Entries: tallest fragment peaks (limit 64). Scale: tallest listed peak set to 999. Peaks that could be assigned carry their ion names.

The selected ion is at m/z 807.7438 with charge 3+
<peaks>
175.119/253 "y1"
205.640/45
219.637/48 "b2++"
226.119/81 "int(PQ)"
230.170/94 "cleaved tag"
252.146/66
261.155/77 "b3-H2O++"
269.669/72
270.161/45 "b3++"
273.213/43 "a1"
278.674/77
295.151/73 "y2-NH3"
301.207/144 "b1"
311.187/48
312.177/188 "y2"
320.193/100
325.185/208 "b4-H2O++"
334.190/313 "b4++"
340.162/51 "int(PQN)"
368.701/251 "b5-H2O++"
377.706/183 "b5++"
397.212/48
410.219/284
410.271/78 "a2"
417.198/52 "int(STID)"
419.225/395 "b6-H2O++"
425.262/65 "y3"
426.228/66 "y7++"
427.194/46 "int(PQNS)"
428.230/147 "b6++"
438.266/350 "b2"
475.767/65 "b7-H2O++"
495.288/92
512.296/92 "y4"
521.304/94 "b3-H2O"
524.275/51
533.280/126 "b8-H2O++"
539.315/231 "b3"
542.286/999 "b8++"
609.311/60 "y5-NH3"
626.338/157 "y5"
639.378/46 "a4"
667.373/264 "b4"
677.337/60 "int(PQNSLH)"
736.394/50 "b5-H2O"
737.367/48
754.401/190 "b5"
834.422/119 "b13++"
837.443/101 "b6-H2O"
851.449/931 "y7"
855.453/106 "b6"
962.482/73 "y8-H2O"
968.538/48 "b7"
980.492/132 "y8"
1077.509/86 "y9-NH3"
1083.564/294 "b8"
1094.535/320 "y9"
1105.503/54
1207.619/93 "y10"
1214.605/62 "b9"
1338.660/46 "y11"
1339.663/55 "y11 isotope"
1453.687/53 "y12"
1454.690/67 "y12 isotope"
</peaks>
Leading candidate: (+229.16)-AHTQSTIDMLNEPQNSLHR
P(correct): 99%
Modifications: a TMT 6/10/11-plex tag on the N-terminus
Elemental formula: C98[13C]4H166N31[15N]O34S
Theoretical neutral mass: 2420.2069 Da
Intensity explained: 89%
Cleavages seen: 18 of 18
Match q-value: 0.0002
Species: Drosophila melanogaster
Neutral mass: 2420.210 Da
Order taken from the database: none

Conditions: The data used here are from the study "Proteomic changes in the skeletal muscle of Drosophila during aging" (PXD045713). Source species: Drosophila melanogaster. Sample conditions: run type: fraction series; strain: w1118; material: thorax (skeletal muscle), male; mixed conditions: age 1 week and 8 weeks; fraction: 13. Protease for the digest: trypsin. Peptides were fragmented with HCD and the spectra were recorded on Orbitrap Fusion.